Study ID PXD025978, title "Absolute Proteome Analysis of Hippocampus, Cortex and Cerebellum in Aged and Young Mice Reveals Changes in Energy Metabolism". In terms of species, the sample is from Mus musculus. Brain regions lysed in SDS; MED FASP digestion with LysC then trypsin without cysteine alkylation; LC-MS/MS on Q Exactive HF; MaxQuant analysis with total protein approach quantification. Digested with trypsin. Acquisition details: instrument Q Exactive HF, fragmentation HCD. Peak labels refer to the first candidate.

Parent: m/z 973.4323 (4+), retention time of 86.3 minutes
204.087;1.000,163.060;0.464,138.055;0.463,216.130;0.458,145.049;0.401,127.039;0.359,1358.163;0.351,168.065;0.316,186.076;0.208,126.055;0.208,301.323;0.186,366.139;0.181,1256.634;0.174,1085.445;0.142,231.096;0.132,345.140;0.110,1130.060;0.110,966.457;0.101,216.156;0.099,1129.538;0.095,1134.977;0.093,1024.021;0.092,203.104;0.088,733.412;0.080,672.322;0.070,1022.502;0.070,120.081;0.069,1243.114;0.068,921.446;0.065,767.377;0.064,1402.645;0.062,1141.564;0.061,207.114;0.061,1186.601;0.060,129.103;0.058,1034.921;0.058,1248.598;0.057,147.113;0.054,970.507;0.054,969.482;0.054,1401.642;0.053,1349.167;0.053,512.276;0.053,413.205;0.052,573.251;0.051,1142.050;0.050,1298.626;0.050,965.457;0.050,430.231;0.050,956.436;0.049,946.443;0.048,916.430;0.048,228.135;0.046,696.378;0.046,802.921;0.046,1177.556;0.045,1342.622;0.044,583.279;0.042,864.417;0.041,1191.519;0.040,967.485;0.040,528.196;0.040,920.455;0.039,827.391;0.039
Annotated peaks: y1+ = 147.113, y6+ = 696.378, y8+ = 969.482, y12+ = 1401.642, y15++ = 864.417, y17++ = 970.507, y20++ = 1141.564, b2+ = 231.096, b3+ = 345.140, b5+ = 573.251, b6+ = 672.322, y1-H2O+ = 129.103, a2+ = 203.104, oxonium HexNAc fragment = 138.055, oxonium HexNAc-2H2O = 168.065, oxonium HexNAc-H2O = 186.076, oxonium HexNAc = 204.087, oxonium HexHexNAc = 366.139, oxonium Hex2HexNAc = 528.196, Y0++ = 1256.634, Y1++ = 1358.163, internal NL = 228.135, y12+ isotope = 1402.645
Proposed peptides:
1. TENLDVIVN(HexNAc2Hex6)ISDTESWGQHVQK (prob. 90%)
PTMs: an N-glycan of composition HexNAc2Hex6 on N9
Chemical formula: C160H256N32O79
Error: +0.1 ppm
Backbone bonds with an ion: 9 of 21
Precursor neutral mass: 3889.700 Da
Order not shown by the fragments: T1-E2, L4-D5, V8-I10, S11-E14, S15-W16, G17-Q21